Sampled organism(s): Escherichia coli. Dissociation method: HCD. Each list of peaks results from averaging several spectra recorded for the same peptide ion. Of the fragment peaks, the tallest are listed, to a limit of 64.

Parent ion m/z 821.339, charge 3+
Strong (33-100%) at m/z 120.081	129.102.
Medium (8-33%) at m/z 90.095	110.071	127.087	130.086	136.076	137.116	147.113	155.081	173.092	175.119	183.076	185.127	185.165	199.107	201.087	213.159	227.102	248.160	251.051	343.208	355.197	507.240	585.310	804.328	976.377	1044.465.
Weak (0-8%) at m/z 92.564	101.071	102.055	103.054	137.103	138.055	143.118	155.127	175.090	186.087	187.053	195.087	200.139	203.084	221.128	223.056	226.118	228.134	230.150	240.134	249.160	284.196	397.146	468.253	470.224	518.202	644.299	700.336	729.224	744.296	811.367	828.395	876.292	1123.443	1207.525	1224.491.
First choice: EAFPEKN(deam)GC(cam)GFTFGDGCHGSDTK
Posterior probability: 0.90
Runners-up: none
PTMs: deamidation on N7 and carbamidomethylation on C9
Matched intensity: 55%
Bonds covered: 9 of 22
Protein match: Respiratory nitrate reductase 1 beta chain (narH, P11349)
Location: 468-490
Order taken from the database: E1-A2, F3-F11, G14-D15, G16-C17, G19-D21
Assigned peaks: 120.081 Imm-F | 129.102 y1-H2O | 110.071 Imm-H | 201.087 b2 | 248.160 y2 | 173.092 a2 | 227.102 internal PE | 976.377 y10 | 147.113 y1 | 507.240 y5 | 804.328 y8 | 199.107 internal PE-CO | 355.197 internal PEK | 183.076 b2-H2O | 130.086 y1-NH3 | 1123.443 y11 | 644.299 y6 | 102.055 a1 | 397.146 internal HGSD | 195.087 internal HG | 249.160 y2 isotope | 470.224 internal PEKN(deam) | 230.150 y2-H2O | 1224.491 y12